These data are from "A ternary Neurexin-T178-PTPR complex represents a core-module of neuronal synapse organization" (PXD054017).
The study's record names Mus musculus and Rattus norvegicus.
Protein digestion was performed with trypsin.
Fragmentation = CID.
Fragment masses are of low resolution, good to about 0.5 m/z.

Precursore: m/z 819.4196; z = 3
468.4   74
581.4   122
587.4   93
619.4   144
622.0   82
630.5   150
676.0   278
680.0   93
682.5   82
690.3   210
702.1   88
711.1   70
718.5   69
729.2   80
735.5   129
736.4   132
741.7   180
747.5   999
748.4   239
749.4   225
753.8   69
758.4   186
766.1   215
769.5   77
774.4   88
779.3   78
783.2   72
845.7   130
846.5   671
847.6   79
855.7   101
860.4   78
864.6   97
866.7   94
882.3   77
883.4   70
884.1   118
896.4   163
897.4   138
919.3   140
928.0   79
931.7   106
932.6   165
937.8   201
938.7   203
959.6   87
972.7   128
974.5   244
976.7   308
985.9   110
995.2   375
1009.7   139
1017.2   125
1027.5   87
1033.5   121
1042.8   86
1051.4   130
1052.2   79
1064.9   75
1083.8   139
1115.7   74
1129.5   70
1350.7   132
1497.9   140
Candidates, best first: {"IIQLLDDYPKC(+47.98)FIVGADNVGSK": "85%"}
Modifications: trioxidation on C11 | Elemental formula: C109H174N26O36S | Monoisotopic mass: 2455.2305 Da | Mass error: +2.6 ppm | Order taken from the database: D6-Y8, P9-C11, N18-V19, G20-K22
Peaks accounted for: y8 747.5; y9 846.5; y18++ 995.2; b17++ 976.7; b11++ 676.0; b8 974.5; y8 13C 748.4; y7 690.3; y17++ 938.7; y6 619.4; b12 1497.9; b19++ 1083.8; b11 1350.7; y19++ 1051.4; b5 581.4; b15++ 884.1; b14++ 855.7; y10 959.6; y9 13C 847.6; y20++ 1115.7; b4 468.4